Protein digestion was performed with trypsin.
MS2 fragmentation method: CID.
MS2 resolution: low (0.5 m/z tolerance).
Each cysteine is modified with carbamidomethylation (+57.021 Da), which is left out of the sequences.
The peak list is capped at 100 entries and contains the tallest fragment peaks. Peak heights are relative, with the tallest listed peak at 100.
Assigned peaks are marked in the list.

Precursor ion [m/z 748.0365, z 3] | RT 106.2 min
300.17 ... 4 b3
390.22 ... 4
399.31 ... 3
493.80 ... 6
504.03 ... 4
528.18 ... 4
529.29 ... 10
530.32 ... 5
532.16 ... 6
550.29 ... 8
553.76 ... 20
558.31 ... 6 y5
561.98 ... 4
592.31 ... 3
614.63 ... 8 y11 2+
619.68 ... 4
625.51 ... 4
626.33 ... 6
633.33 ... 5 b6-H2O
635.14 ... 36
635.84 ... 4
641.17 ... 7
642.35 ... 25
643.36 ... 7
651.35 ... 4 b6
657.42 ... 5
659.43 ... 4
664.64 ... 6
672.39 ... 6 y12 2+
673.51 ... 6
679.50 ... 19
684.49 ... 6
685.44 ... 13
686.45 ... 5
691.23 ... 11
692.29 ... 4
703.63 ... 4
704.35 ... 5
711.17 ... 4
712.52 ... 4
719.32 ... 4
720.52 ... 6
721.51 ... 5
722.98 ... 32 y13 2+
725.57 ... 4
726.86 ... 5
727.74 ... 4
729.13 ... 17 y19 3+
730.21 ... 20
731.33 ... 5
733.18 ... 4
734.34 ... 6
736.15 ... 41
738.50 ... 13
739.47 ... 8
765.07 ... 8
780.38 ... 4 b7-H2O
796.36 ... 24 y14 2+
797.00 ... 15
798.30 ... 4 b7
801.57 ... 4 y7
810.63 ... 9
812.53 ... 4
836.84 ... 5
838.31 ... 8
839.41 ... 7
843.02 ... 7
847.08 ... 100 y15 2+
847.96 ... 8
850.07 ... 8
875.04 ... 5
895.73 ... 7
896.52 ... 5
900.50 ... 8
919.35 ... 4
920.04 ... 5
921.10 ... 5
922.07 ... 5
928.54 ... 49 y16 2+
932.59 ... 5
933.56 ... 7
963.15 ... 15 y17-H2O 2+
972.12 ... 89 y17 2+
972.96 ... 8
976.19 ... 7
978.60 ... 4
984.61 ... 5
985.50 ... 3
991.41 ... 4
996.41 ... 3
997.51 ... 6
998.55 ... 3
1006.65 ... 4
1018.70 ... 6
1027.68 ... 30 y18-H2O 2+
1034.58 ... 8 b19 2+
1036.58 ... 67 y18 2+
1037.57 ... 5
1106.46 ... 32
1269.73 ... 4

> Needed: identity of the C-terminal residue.
Arginine, written R.

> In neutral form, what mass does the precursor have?
2241.088 Da. Working: subtract the proton mass 1.00728 from the m/z, then multiply by 3.

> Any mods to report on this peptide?
No modifications to list.

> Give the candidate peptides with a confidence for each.
GLESYTFTDELGKDQGLNVR, probability 99%